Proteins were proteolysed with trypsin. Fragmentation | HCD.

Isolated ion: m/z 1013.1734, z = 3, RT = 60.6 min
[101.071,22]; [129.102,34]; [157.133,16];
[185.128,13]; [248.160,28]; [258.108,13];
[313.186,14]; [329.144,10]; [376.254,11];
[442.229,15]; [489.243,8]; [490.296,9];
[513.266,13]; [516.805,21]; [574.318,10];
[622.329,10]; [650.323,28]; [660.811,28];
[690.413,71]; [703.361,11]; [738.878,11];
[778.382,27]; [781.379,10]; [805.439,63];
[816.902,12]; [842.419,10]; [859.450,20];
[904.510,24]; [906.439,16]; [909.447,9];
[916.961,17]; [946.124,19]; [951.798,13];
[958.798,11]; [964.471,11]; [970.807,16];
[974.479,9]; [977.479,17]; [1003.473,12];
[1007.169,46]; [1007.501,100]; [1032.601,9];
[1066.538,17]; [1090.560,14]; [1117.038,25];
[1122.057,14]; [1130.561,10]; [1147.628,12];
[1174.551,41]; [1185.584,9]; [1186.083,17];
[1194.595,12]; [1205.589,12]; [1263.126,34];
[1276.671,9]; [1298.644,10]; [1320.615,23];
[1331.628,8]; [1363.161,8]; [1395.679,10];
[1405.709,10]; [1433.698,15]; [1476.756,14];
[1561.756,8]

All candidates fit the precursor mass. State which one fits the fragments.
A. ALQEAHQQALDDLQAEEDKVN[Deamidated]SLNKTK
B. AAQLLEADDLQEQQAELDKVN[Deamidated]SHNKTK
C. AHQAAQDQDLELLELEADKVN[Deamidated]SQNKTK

ALQEAHQQALDDLQAEEDKVN[Deamidated]SLNKTK, labeled A.

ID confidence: 99%
Fragment annotation:
y2: 248.160
y3: 376.254
y4: 490.296
y6: 690.413
y7: 805.439
y8: 904.510
y9: 1032.601
y9²⁺: 516.805
y10: 1147.628
y10²⁺: 574.318
y11: 1276.671
y12: 1405.709
y12²⁺: 703.361
y13: 1476.756
y13²⁺: 738.878
y15²⁺: 859.450
y16²⁺: 916.961
y17²⁺: 974.479
y19²⁺: 1066.538
y20²⁺: 1130.561
y21²⁺: 1194.595
y22²⁺: 1263.126
y23²⁺: 1298.644
y24²⁺: 1363.161
y25³⁺: 951.798
b2: 185.128
b3: 313.186
b4: 442.229
b5: 513.266
b6: 650.323
b7: 778.382
b8: 906.439
b9: 977.479
b9²⁺: 489.243
b10: 1090.560
b11: 1205.589
b12: 1320.615
b12²⁺: 660.811
b13: 1433.698
b14: 1561.756
b14²⁺: 781.379
b15²⁺: 816.902
b20²⁺: 1117.038
b21²⁺: 1174.551
b24²⁺: 1331.628
b25²⁺: 1395.679
y1-H2O: 129.102
y20-NH3²⁺: 1122.057
y21-H2O²⁺: 1185.584
y21-NH3²⁺: 1186.083
a2: 157.133
a6: 622.329
precursor-H2O³⁺: 1007.169
precursor-NH3³⁺: 1007.501
int QE: 258.108
int QEA: 329.144
Q immonium: 101.071